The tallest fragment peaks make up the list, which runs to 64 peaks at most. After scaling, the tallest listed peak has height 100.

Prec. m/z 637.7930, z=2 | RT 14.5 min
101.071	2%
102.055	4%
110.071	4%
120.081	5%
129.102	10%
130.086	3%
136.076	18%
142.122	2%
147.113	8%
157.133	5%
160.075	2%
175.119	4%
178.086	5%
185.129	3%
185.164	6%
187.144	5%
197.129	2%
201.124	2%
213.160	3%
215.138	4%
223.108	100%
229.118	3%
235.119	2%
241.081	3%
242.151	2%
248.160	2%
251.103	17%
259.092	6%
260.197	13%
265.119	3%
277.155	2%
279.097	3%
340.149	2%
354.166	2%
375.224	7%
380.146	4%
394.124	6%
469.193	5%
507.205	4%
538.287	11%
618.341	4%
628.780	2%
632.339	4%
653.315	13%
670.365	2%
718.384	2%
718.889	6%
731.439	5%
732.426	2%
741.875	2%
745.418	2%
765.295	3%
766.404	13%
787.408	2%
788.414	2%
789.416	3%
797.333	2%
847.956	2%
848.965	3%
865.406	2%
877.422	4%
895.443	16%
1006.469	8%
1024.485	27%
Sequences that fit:
1) SYEELDYDLK	99%
Mods: none | Monoisotopic mass: 1273.5714 Da | Precursor error: +0.0 ppm | Neutral mass: 1273.571 Da | Stretches of unproven order: S1-Y2
Fragment annotation: imm E at 102.055, y1-H2O at 129.102, y1-NH3 at 130.086, imm Y at 136.076, y1 at 147.113, internal-LD-CO at 201.124, a2 at 223.108, internal-LD at 229.118, internal-EE-H2O at 241.081, b2 at 251.103, internal-EE at 259.092, y2 at 260.197, internal-DY at 279.097, y3 at 375.224, b3 at 380.146, internal-DYD at 394.124, y4 at 538.287, y5 at 653.315, y6 at 766.404, y7 at 895.443, y8-H2O at 1006.469, y8 at 1024.485

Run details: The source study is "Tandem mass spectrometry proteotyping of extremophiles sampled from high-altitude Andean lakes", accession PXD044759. Conditions of this sample: organism: unclassified Chromatiaceae bacterium; strain: isolate SS13; material: cells. The proteins underwent trypsin digestion. The instrument was Q Exactive HF.